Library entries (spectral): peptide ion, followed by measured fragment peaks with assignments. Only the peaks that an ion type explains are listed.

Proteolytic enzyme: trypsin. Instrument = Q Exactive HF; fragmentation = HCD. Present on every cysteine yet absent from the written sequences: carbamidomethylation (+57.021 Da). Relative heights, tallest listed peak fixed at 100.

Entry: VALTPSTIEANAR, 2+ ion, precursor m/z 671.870
958.495 <100%> y9
479.751 <29%> y9^2
171.113 <25%> b2
284.196 <22%> b3
385.244 <19%> b4
1059.542 <15%> y10
215.139 <14%> int(LT)
530.274 <10%> y10^2
560.278 <9%> y5
861.444 <9%> y8
367.234 <8%> b4-H2O
143.118 <8%> a2
286.176 <6%> int(ALT)
431.237 <6%> y4
1172.624 <6%> y11
774.412 <6%> y7
662.869 <5%> parent-H2O^2
187.144 <4%> int(LT-CO)
577.812 <4%> y11-H2O^2
268.165 <4%> int(ALT-H2O)
185.092 <3%> int(PS)
940.488 <2%> y9-H2O
357.250 <2%> a4
197.128 <2%> int(LT-H2O)
175.119 <2%> y1
378.703 <2%> y7-H2O^2
185.129 <2%> int(AL)
521.268 <2%> y10-H2O^2
Confidence: almost certain, 99%

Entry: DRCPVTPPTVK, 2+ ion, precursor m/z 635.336
729.333 <100%> b6
541.335 <76%> y5
147.113 <69%> y1
577.826 <47%> y10^2
129.103 <34%> y1-H2O
1024.501 <33%> b9
626.333 <32%> parent-H2O^2
1123.566 <17%> b10
246.182 <16%> y2
130.087 <15%> y1-NH3
628.294 <13%> b5
1095.562 <12%> a10
444.288 <10%> y4
642.382 <10%> y6
504.243 <8%> b9-NH3^2
Confidence: almost certain, 99%

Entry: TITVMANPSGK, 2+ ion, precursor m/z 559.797
187.144 <100%> a2
904.456 <52%> y9
704.339 <36%> y7
215.139 <26%> b2
388.219 <26%> y4
803.410 <17%> y8
173.128 <16%> int(TV-CO)
573.299 <13%> y6
298.176 <12%> b3-H2O
316.186 <10%> b3
502.263 <8%> y5
201.124 <8%> int(TV)
397.244 <6%> b4-H2O
550.791 <2%> parent-H2O^2
204.134 <2%> y2
183.113 <1%> int(TV-H2O)
Confidence: almost certain, 99%